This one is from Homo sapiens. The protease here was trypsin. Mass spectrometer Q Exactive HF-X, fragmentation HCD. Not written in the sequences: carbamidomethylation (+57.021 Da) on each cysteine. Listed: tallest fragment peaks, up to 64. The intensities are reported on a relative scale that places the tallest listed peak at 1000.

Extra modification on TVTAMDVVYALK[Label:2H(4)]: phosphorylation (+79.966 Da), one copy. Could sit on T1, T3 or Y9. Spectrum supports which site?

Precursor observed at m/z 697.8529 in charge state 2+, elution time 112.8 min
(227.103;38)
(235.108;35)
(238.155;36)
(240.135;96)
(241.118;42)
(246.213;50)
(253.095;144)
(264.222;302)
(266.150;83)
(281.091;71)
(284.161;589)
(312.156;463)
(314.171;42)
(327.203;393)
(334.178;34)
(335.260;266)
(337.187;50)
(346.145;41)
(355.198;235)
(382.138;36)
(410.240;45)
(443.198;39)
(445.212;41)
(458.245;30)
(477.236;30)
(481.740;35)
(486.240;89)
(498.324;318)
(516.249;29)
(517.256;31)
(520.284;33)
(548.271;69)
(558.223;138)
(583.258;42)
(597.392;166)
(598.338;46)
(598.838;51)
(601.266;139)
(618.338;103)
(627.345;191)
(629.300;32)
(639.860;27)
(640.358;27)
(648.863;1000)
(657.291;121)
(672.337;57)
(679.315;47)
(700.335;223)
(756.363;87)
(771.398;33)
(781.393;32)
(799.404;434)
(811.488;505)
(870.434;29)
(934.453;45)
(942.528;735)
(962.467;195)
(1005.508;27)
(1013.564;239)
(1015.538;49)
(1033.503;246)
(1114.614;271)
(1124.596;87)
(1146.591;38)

It sits on T1: T[Phospho]VTAMDVVYALK[Label:2H(4)]. Placement on T1 fits b(2) at 281.091 and y(10) at 1114.614; placement on T3 does not. The signal assigned to y(4) at 498.324, y(7) at 811.488 and y(8) at 942.528 is compatible with T1 and not with Y9.

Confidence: 0.99
Peak labels: p-H3PO4^2+ = 648.863, y(8) = 942.528, b(3)-H3PO4 = 284.161, y(7) = 811.488, b(8)-H3PO4 = 799.404, y(4) = 498.324, y(2) = 264.222, y(10) = 1114.614, y(3) = 335.260, b(10)-H3PO4 = 1033.503, y(9) = 1013.564, b(4)-H3PO4 = 355.198, b(7)-H3PO4 = 700.335, b(9)-H3PO4 = 962.467, y(5) = 597.392, a(2) = 253.095, b(6)-H3PO4 = 601.266, b(5)-H3PO4 = 486.240, b(2) = 281.091, y(11)-H2O^2+ isotope = 598.838, y(2)-H2O = 246.213, y(11)-H2O^2+ = 598.338, internal-DVV = 314.171, internal-MDV = 346.145, internal-MDVV = 445.212, b(11)-H3PO4 = 1146.591, b(3) = 382.138, internal-YA = 235.108, internal-VYA = 334.178, internal-DVVY = 477.236